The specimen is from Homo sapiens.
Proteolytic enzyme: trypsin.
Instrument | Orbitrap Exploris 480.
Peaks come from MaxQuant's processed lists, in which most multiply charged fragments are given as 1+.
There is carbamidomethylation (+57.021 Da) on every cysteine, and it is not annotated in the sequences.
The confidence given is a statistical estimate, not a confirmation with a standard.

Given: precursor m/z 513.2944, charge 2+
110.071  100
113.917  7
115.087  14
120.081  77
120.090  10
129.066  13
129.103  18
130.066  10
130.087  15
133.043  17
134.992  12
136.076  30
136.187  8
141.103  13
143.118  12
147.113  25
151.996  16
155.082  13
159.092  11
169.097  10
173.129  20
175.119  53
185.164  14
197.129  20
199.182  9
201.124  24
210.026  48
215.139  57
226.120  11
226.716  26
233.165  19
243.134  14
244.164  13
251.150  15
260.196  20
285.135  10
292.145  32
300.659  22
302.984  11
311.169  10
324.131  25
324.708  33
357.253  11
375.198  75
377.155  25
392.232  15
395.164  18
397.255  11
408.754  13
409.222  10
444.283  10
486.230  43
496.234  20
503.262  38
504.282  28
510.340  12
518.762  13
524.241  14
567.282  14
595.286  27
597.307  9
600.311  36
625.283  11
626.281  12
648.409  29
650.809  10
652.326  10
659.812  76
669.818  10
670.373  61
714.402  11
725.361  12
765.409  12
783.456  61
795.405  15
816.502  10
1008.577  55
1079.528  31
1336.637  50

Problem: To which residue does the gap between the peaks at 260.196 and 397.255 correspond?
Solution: The two peaks differ by 137.059; this matches histidine (H), residue mass 137.059.

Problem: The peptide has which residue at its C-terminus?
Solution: It is lysine (K).

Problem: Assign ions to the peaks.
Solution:
147.113: y1 +K
260.196: y2 +L
397.255: y3 +H
510.340: y4 +I
670.373: y5 +C
783.456: y6 +L
392.232: y6++
243.134: b2 +EI
129.103: y1-H2O
130.087: y1-NH3
215.139: a2
110.071: H immonium
133.043: C(cam) immonium

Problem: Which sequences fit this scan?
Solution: EILCIHLK
Reliability: 99%

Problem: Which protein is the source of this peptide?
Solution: Ubiquitin carboxyl-terminal hydrolase 20 (USP20, Q9Y2K6), residues 580 to 587; the same sequence is also encoded elsewhere (other genes: 1).

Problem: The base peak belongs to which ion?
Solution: Peak at m/z 110.071, assigned H immonium: the immonium ion of histidine.